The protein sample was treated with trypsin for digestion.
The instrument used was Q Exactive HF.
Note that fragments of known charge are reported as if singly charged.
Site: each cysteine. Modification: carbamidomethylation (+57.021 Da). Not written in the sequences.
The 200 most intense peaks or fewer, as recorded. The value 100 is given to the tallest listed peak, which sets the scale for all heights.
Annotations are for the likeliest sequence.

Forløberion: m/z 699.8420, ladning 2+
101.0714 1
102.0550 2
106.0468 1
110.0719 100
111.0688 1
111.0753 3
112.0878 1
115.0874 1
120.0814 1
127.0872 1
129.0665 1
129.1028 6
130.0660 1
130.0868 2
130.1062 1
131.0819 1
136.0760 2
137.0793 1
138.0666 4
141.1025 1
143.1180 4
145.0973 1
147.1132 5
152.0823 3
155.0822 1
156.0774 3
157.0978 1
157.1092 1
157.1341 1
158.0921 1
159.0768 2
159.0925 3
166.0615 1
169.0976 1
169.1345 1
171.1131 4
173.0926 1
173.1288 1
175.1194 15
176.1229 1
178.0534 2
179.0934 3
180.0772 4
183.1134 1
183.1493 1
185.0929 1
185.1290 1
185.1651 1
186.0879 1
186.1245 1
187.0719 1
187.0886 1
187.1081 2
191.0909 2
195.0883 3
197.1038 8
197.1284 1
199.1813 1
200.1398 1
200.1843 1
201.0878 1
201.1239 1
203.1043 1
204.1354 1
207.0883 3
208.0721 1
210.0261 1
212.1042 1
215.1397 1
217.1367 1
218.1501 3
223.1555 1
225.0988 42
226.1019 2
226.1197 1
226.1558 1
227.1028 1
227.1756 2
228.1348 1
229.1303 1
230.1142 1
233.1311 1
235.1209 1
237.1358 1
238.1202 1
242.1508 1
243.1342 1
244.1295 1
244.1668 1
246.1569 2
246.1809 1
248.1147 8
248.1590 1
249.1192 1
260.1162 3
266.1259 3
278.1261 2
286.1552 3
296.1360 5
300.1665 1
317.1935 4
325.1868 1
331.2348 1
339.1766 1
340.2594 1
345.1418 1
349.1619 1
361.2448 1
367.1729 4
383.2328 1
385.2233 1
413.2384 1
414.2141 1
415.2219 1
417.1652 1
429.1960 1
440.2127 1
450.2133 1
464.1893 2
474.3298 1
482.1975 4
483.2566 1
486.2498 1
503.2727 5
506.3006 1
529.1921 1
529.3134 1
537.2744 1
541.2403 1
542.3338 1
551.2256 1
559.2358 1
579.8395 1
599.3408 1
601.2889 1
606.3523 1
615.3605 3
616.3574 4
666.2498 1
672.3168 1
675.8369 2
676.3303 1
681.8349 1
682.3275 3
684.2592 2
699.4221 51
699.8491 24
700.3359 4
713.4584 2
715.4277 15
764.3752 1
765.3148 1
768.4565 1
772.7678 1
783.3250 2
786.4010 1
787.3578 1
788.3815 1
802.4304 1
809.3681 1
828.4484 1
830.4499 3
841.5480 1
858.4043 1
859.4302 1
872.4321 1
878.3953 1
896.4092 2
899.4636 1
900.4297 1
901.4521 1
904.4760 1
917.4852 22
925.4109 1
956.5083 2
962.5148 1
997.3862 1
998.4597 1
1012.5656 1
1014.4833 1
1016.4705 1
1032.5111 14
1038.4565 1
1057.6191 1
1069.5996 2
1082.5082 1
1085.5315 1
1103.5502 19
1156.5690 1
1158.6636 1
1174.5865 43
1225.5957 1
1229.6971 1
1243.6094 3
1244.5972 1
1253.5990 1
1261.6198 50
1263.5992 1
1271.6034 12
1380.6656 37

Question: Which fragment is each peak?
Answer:
| m/z | ion |
|---|---|
| 175.1194 | y1 +R |
| 246.1569 | y2 +A |
| 317.1935 | y3 +A |
| 503.2727 | y4 +W |
| 616.3574 | y5 +L |
| 715.4277 | y6 +V |
| 830.4499 | y7 +D |
| 917.4852 | y8 +S |
| 1032.5111 | y9 +D |
| 1103.5502 | y10 +A |
| 1174.5865 | y11 +A |
| 1261.6198 | y12 +S |
| 225.0988 | b2 +HS |
| 296.1360 | b3 +A |
| 367.1729 | b4 +A |
| 482.1975 | b5 +D |
| 684.2592 | b7 +SD |
| 783.3250 | b8 +V |
| 896.4092 | b9 +L |
| 157.1092 | y1-H2O |
| 158.0921 | y1-NH3 |
| 229.1303 | y2-NH3 |
| 300.1665 | y3-NH3 |
| 486.2498 | y4-NH3 |
| 1085.5315 | y10-H2O |
| 1156.5690 | y11-H2O |
| 1243.6094 | y12-H2O |
| 1244.5972 | y12-NH3 |
| 207.0883 | b2-H2O |
| 278.1261 | b3-H2O |
| 349.1619 | b4-H2O |
| 464.1893 | b5-H2O |
| 551.2256 | b6-H2O |
| 666.2498 | b7-H2O |
| 765.3148 | b8-H2O |
| 878.3953 | b9-H2O |
| 197.1038 | a2 |
| 339.1766 | a4 |
| 131.0819 | internal SA-CO |
| 159.0768 | internal SA |
| 187.0719 | internal AD |
| 212.1042 | internal SAA-H2O |
| 230.1142 | internal SAA |
| 345.1418 | internal SAAD |
| 415.2219 | internal SDVL |
| 417.1652 | internal DSDV |
| 110.0719 | H immonium |
| 112.0878 | R-NH3 immonium |
| 159.0925 | W immonium |
| 111.0753 | H immonium M+1 |
| 176.1229 | y1 M+1 |
| 226.1019 | b2 M+1 |
| 227.1028 | b2 M+2 |

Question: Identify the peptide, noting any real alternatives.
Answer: HSAADSDVLWAAR
Match confidence: 99%

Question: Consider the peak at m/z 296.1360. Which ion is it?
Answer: The peak at m/z 296.1360 is the ion b3, which here means the first 3 residues (HSA), charge 1+.

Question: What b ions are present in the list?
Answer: b2, b3, b4, b5, b7, b8 and b9.

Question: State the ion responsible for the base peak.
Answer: At m/z 110.0719: H immonium, corresponding to the immonium ion of histidine.